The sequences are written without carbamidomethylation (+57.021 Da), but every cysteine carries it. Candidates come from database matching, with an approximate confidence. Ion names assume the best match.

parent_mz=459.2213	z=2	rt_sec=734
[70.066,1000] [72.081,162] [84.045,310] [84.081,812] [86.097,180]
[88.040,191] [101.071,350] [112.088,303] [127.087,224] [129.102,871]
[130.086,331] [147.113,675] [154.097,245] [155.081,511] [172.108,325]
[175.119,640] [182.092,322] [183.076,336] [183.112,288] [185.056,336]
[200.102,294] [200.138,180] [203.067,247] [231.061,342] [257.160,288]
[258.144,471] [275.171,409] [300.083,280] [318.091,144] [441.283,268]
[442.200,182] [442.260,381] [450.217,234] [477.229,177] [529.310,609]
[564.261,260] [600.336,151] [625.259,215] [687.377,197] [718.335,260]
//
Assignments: 70.066 imm(P); 84.045 imm(Q-NH3); 84.081 imm(K-NH3); 88.040 imm(D); 101.071 a1; 127.087 internal GP-CO; 129.102 y1-H2O; 130.086 y1-NH3; 147.113 y1; 155.081 internal GP; 172.108 a2; 182.092 b2-H2O; 183.076 b2-NH3; 185.056 internal SD-H2O; 200.102 b2; 203.067 internal SD; 257.160 y2-H2O; 258.144 y2-NH3; 275.171 y2; 450.217 p-H2O^2; 477.229 y4; 564.261 y5; 625.259 b7-H2O; 718.335 y7
Best match: QAGPSSDQK, probability 0.99
Modifications: none | Calculated mass: 916.4250 Da | Protein: Phosphatidate cytidylyltransferase, mitochondrial (TAMM41, Q96BW9) | Location: 37-45 | Neutral mass: 916.428 Da | Order not shown by the fragments: Q1-A2, G3-P4, S6-D7

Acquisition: Sample from Homo sapiens. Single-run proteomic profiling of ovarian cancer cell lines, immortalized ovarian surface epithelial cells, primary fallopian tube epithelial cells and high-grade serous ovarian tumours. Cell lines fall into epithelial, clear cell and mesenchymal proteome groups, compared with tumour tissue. Recorded for this sample: material: cell line; strain: JHOS2. Proteins were proteolysed with trypsin. The technique used to fragment the peptides was HCD.